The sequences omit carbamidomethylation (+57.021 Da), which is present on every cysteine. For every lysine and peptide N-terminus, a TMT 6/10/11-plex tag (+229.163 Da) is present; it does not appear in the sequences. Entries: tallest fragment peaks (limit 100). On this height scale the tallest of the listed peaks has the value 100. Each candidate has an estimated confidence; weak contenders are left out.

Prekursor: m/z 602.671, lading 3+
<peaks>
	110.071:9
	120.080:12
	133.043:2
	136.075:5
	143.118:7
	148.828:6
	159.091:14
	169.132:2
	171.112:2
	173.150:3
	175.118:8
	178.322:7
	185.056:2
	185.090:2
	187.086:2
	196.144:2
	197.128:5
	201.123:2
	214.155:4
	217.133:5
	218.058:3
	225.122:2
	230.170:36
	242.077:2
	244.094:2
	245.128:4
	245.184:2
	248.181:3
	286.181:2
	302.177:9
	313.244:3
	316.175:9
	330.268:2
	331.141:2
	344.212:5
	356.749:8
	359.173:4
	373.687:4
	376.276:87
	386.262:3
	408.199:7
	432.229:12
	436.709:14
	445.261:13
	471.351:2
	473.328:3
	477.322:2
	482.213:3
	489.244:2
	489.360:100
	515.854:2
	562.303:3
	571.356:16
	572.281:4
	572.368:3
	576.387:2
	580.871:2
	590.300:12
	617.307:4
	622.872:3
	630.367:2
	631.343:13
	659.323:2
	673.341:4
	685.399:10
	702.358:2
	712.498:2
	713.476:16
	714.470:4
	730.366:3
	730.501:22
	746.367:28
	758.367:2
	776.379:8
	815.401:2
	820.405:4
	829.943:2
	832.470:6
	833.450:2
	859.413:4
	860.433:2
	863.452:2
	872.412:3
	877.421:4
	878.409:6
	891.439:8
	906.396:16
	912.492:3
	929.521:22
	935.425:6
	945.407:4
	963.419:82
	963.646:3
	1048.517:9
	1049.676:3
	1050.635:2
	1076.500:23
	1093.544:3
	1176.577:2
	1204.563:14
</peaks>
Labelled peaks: 133.043 (C(cam) immonium); 143.118 (internal-GL-CO); 159.091 (W immonium); 171.112 (internal-GL); 218.058 (internal-CG); 230.170 (intact tag); 245.184 (y2^2+); 331.141 (internal-CGL); 344.212 (b1); 376.276 (y1); 445.261 (b2); 471.351 (y2-H2O); 489.360 (y2); 631.343 (b3); 713.476 (y4-NH3); 730.501 (y4); 746.367 (b4); 878.409 (a5); 906.396 (b5); 935.425 (a6); 945.407 (b6-H2O); 963.419 (b6); 1076.500 (b7); 1204.563 (b8)
Proposed sequence: NTWDCGLQILK 0.99
Elemental formula: C75[13C]8H134N18[15N]2O22S; Theoretical neutral mass: 1804.9911 Da; Backbone bonds with an ion: 10 of 10; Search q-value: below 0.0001; Protein match: Tricarboxylate transport protein, mitochondrial (SLC25A1, P53007); Position in protein: 258-268; Species: Homo sapiens; Observed mass: 1804.991 Da; Residues whose order the peaks leave open: none

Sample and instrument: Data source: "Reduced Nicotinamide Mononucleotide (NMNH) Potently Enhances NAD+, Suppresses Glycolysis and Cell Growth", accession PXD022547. The sample was prepared from Homo sapiens. Sample conditions: material: cultured cells. The digestion used trypsin. Note that the data were acquired on Orbitrap Fusion Lumos with HCD fragmentation.